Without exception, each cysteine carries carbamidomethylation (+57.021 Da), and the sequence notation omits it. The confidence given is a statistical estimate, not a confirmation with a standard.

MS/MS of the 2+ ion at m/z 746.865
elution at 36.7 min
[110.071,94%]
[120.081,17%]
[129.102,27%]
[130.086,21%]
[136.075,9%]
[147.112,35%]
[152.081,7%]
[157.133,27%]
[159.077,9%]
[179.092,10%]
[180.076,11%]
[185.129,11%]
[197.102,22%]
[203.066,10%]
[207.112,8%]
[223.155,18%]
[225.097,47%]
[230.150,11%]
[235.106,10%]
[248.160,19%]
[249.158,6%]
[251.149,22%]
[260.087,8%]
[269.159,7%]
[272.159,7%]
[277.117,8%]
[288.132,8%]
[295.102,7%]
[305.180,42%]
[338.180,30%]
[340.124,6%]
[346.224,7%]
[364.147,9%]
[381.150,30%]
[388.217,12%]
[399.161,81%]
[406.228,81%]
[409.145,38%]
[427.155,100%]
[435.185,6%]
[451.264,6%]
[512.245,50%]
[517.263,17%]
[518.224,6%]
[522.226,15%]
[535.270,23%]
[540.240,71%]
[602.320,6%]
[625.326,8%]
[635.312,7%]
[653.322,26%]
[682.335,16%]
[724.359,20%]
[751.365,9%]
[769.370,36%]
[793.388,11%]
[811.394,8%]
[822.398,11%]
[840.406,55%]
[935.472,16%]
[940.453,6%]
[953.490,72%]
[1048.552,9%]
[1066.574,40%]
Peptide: SDSHLLASFETGTK
Confidence: very high
Close rivals: n/a
Calculated monoisotopic mass: 1491.7205 Da
Share of listed intensity explained: 92%
Cleavages seen: 12 of 13
Assigned peaks: 147.112 (y(1)), 248.160 (y(2)), 305.180 (y(3)), 406.228 (y(4)), 535.270 (y(5)), 682.335 (y(6)), 769.370 (y(7)), 840.406 (y(8)), 953.490 (y(9)), 1066.574 (y(10)), 602.320 (y(11) 2+), 203.066 (b(2)), 427.155 (b(4)), 540.240 (b(5)), 653.322 (b(6)), 724.359 (b(7)), 811.394 (b(8)), 129.102 (y(1)-H2O), 130.086 (y(1)-NH3), 230.150 (y(2)-H2O), 388.217 (y(4)-H2O), 517.263 (y(5)-H2O), 751.365 (y(7)-H2O), 822.398 (y(8)-H2O), 935.472 (y(9)-H2O), 409.145 (b(4)-H2O), 522.226 (b(5)-H2O), 635.312 (b(6)-H2O), 793.388 (b(8)-H2O), 940.453 (b(9)-H2O), 399.161 (a(4)), 512.245 (a(5)), 625.326 (a(6)), 157.133 (internal LA-CO), 159.077 (internal AS), 185.129 (internal LA), 197.102 (internal SH-CO), 207.112 (internal SF-CO), 223.155 (internal HL-CO), 225.097 (internal SH), 235.106 (internal SF), 251.149 (internal HL), 272.159 (internal LAS), 277.117 (internal FE), 338.180 (internal SHL), 340.124 (internal DSH), 364.147 (internal SFE), 435.185 (internal ASFE), 451.264 (internal SHLL), 110.071 (imm. H), 120.081 (imm. F)

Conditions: Conditions of this sample: run type: standard. Fragmented using HCD. The sample consists of synthetic peptides.